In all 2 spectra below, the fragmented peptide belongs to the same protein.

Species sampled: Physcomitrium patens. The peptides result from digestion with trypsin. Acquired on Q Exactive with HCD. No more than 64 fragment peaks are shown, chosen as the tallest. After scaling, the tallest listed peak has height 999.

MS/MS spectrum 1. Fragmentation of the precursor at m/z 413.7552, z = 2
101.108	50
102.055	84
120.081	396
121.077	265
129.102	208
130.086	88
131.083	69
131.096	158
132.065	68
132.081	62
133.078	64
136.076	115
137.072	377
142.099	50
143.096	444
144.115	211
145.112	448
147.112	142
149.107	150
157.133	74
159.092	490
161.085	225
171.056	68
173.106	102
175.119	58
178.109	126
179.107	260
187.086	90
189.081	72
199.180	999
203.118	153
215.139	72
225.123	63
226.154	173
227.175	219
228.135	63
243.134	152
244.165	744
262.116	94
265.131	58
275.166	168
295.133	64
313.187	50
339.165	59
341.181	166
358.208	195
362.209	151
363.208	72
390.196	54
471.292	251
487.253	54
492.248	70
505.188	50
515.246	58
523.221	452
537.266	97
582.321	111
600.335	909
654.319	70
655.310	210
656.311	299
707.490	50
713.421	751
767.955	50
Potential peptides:
1) ILEINPK [almost certain, 99%]
Assigned peaks: 101.108 imm(K), 102.055 imm(E), 129.102 y1-H2O, 130.086 y1-NH3, 147.112 y1, 199.180 a2, 226.154 y2-H2O, 227.175 b2, 244.165 y2, 341.181 y3-NH3, 358.208 y3, 471.292 y4, 582.321 y5-H2O, 600.335 y5, 713.421 y6

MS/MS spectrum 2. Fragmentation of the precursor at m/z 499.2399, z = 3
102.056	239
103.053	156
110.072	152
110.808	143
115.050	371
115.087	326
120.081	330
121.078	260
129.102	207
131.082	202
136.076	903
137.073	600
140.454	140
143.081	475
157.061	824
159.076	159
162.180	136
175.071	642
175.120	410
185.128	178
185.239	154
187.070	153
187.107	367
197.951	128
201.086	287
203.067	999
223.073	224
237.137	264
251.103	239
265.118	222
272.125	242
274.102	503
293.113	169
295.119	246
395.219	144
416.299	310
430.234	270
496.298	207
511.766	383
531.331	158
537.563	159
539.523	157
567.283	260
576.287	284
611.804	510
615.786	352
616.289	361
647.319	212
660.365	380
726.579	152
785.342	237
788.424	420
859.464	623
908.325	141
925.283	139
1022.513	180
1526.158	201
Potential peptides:
1) SDAAEYAQEDKLR [almost certain, 99%]
Assigned peaks: 102.056 imm(E), 115.087 internal AA-CO, 136.076 imm(Y), 143.081 internal AA, 159.076 internal DA-CO, 175.071 a2, 175.120 y1, 187.070 internal DA, 201.086 internal AE, 203.067 b2, 265.118 internal EY-CO, 272.125 internal AAE, 274.102 b3, 293.113 internal EY, 416.299 y3, 430.234 y7(2+), 511.766 y8(2+), 531.331 y4, 567.283 y9-H2O(2+), 576.287 y9(2+), 611.804 y10(2+), 647.319 y11(2+), 660.365 y5, 788.424 y6, 859.464 y7, 1022.513 y8

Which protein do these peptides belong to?
Endoplasmin homolog (LOC112291538, A9SVT7).

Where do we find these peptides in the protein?
SDAAEYAQEDKLR (265-277), ILEINPK (714-720).

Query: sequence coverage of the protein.
The peptides cover 20 of the 849 residues, i.e. 2%.